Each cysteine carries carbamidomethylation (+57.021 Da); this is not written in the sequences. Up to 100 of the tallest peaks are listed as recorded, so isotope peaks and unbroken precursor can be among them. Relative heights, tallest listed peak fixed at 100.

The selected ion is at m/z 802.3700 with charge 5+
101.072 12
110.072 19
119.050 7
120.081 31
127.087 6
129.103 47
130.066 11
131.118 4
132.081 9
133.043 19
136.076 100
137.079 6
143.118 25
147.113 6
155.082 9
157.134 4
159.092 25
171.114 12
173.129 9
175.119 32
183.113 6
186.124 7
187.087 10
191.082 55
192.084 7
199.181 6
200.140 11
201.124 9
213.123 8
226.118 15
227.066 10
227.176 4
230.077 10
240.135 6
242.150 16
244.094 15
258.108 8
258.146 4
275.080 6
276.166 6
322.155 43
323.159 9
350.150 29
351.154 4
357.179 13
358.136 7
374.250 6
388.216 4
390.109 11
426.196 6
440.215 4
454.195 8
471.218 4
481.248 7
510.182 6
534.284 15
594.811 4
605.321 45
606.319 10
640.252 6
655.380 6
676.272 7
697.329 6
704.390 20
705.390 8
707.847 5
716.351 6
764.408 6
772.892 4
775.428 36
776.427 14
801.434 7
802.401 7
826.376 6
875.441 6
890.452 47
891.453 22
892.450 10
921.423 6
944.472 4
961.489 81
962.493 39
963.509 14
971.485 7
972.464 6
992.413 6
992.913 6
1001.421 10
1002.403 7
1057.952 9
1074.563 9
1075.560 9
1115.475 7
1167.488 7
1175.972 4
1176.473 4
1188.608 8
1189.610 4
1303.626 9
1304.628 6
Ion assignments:
- 136.076: immonium Y
- 961.489: y9+
- 890.452: y8+
- 605.321: y5+
- 322.155: a2+
- 962.493: y9+ 13C
- 775.428: y7+
- 175.119: y1+
- 350.150: b2+
- 143.118: internal AV-CO
- 159.092: immonium W
- 891.453: y8+ 13C
- 704.390: y6+
- 110.072: immonium H
- 133.043: immonium C(cam)
- 242.150: internal LQ
- 226.118: internal PGA
- 244.094: internal QD
- 534.284: y4+
- 776.427: y7+ 13C
- 357.179: internal LQD
- 101.072: immonium Q
- 171.114: internal AV
- 390.109: internal CND
- 200.140: internal AK
- 230.077: internal ND
- 606.319: y5+ 13C
- 892.450: y8+ 13C2
- 173.129: internal LS-CO
- 323.159: a2+ 13C
- 201.124: internal LS
- 1303.626: y12+
- 155.082: internal PG
- 1075.560: y10+ 13C
- 1074.563: y10+
- 1188.608: y11+
- 258.108: internal ADA
- 705.390: y6+ 13C
- 481.248: y9++
- 1167.488: b21-NH3++
- 358.136: internal QDN
- 186.124: internal GK
- 510.182: b3+
- 716.351: y13++
- 137.079: immonium Y 13C
- 374.250: y3+
- 127.087: internal PG-CO
- 275.080: internal CN
- 1304.628: y12+ 13C
- 199.181: internal LL-CO
- 183.113: internal LS-H2O
- 707.847: y13-NH3++
- 471.218: internal LQDN
- 388.216: y7++
- 594.811: y11++
- 1175.972: b21++
- 440.215: internal PGAVN(deam)
- 772.892: y14++
- 1176.473: b21++ 13C
- 1189.610: y11+ 13C
- 227.176: internal LL
- 351.154: b2+ 13C
- 944.472: y9-NH3+
Rank 1: YWCNDGKTPGAVN(deam)ACHLSCSALLQDNIADAVACAKR (0.50); else YWCN(deam)DGKTPGAVNACHLSCSALLQDNIADAVACAKR (0.35); else another sequence or form (0.15)
From protein: Lysozyme C (LYZ, P61626) | Position in protein: 81-116 | Observed mass: 4006.814 Da

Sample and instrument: Sample organism: Homo sapiens. The protease here was trypsin. The method of fragmentation was HCD.